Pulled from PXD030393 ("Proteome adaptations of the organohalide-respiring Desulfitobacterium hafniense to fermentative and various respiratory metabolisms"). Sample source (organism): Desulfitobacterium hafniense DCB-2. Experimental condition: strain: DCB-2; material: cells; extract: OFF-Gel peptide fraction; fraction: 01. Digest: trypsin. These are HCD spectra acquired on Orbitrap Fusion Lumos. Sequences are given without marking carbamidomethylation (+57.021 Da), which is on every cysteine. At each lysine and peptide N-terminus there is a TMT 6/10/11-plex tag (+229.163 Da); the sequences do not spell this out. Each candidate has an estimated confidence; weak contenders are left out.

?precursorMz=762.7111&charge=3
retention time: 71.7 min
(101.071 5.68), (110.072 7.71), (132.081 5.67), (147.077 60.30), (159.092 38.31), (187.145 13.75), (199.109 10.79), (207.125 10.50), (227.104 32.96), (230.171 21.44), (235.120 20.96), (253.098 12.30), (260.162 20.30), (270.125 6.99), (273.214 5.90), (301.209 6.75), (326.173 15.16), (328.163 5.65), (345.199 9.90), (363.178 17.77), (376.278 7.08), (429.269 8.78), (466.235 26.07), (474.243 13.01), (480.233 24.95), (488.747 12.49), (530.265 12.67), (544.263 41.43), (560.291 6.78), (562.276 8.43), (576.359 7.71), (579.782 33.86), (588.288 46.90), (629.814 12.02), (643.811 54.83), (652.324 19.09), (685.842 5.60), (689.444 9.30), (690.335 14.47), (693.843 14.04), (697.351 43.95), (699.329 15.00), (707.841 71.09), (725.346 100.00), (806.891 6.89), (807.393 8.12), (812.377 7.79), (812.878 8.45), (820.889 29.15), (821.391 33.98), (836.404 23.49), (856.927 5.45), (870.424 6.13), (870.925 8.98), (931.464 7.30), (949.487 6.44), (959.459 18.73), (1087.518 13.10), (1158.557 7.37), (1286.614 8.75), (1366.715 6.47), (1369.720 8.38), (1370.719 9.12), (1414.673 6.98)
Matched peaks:
* 725.346 = b4+
* 707.841 = b10++
* 147.077 = y1+
* 643.811 = b9++
* 588.288 = b3+
* 697.351 = a4+
* 544.263 = b7++
* 159.092 = imm W
* 821.391 = b12++ iso1
* 579.782 = b8++
* 227.104 = internal PE
* 820.889 = b12++
* 480.233 = b6++
* 230.171 = intact tag
* 235.120 = internal HP
* 260.162 = y2+
* 959.459 = b6+
* 363.178 = b4++
* 326.173 = internal PEV
* 699.329 = b10-NH3++
* 690.335 = internal PHQAQQ
* 1087.518 = b7+
* 474.243 = b2+
* 530.265 = y4-NH3+
* 199.109 = internal PE-CO
* 207.125 = internal HP-CO
* 345.199 = b1+
* 870.925 = b13++ iso1
* 1286.614 = b9+
* 812.878 = b12-NH3++ iso1
* 562.276 = internal PHQAQ
* 812.377 = b12-NH3++
* 110.072 = imm H
* 1158.557 = b8+
* 931.464 = a6+
* 1414.673 = b10+
* 560.291 = a3+
* 870.424 = b13++
* 101.071 = imm Q
* 328.163 = internal QAQ
Peptide candidates:
* DENHPHQAQQPEVWTIQ (secure)
PTMs: only the fixed ones | Matched intensity: 79% | Species: Desulfitobacterium hafniense | Neutral mass: 2285.111 Da | Stretches of unproven order: P5-H6, P11-E12, W14-T15